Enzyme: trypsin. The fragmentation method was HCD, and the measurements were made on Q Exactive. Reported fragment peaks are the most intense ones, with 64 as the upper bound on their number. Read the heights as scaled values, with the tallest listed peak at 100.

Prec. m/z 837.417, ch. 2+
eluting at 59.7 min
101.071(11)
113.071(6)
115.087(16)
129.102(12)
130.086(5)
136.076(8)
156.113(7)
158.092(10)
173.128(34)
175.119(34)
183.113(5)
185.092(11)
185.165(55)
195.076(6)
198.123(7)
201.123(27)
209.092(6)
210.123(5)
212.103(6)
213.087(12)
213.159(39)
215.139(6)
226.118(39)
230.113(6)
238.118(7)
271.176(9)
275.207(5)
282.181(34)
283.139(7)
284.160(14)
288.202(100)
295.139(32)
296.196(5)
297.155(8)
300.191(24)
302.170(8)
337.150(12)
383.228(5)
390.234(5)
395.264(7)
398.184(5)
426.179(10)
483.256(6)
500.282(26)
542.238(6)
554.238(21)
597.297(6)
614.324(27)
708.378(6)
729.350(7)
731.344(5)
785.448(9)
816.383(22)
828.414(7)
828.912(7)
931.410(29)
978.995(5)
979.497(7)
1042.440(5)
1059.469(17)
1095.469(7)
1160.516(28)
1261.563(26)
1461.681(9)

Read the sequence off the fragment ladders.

The neutral mass of the precursor (m/z 837.417, 2+) is 1672.819 Da.

Here is the y series, read from the C-terminus and starting from water plus a proton (19.018):
y1 175.119: +156.101 = R
y2 288.202: +113.083 = L/I
y4 500.282: +212.080 = a gap that may be D + P (this step gives no order)
y5 614.324: +114.042 = N
y6 729.350: +115.026 = D
y7 816.383: +87.033 = S
y8 931.410: +115.027 = D
y9 1059.469: +128.059 = Q
y10 1160.516: +101.047 = T
y11 1261.563: +101.047 = T
y13 1461.681: +200.118 = a gap that may be L/I + S, or T + V (this step gives no order)
Gap from the last y ion to MH+: 212.15 = a gap that may be L/I + V (this step gives no order)

b ions read from the N-terminal end; the starting point is a proton (1.007):
b2 213.159: +212.152 = a gap that may be L/I + V (this step gives no order)
b3 300.191: +87.032 = S

The complement of y 1261.563 lies 113.08 from b 300.191: L/I

Result: (212.152 Da)SLTTQDSDN(212.080 Da)LR, incomplete where a mass is shown. L stands for leucine or isoleucine, which have the same mass.

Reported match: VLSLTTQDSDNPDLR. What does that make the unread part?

212.152: VL, 212.152 by calculation
212.080: PD, 212.080 by calculation
Its calculated mass is 1672.827 Da, and the precursor gives 1672.819.

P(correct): 0.99
Peak annotations:
101.071: Imm-Q
158.092: y1-NH3
173.128: internal LS-CO
175.119: y1
183.113: internal LS-H2O
185.092: internal PD-CO
185.165: a2
201.123: internal LS
212.103: internal NP
213.087: internal PD
213.159: b2
215.139: internal LT
230.113: internal TQ
271.176: y2-NH3
282.181: b3-H2O
284.160: internal SLT-H2O
288.202: y2
300.191: b3
302.170: internal SLT
395.264: b4-H2O
483.256: y4-NH3
500.282: y4
597.297: y5-NH3
614.324: y5
729.350: y6
731.344: y13 2+
816.383: y7
828.414: precursor-H2O 2+
828.912: precursor-NH3 2+
931.410: y8
1042.440: y9-NH3
1059.469: y9
1160.516: y10
1261.563: y11
1461.681: y13